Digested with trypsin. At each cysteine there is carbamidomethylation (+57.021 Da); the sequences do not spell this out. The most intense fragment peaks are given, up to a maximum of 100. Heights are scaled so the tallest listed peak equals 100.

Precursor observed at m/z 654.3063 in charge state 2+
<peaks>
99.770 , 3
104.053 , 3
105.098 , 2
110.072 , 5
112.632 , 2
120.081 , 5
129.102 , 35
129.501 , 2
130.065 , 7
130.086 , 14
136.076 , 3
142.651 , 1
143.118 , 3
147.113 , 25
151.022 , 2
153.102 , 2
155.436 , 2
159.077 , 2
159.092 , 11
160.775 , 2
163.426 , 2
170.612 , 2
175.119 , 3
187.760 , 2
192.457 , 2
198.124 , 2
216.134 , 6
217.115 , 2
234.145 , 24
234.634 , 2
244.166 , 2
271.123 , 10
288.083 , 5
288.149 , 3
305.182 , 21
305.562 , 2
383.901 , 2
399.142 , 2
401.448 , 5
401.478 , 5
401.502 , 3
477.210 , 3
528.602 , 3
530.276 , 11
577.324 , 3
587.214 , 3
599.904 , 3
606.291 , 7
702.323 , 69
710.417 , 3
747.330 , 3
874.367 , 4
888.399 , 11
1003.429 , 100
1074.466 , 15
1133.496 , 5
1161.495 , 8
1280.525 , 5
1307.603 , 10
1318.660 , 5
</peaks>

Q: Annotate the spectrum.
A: 104.053 (imm M), 129.102 (y1-18), 130.086 (y1-17), 147.113 (y1), 159.077 (int. AS), 159.092 (imm W), 216.134 (y2-18), 217.115 (y2-17), 234.145 (y2), 271.123 (b2-17), 288.149 (b2), 305.182 (y3), 530.276 (b4), 606.291 (y5), 702.323 (b6), 888.399 (b7), 1003.429 (b8), 1074.466 (b9), 1161.495 (b10), 1307.603 (p)

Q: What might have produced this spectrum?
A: MRLEGDWDASK [very strong, 99%]

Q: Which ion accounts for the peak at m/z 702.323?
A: m/z 702.323 is identified as b6, representing the first 6 residues (MRLEGD), charge 1+.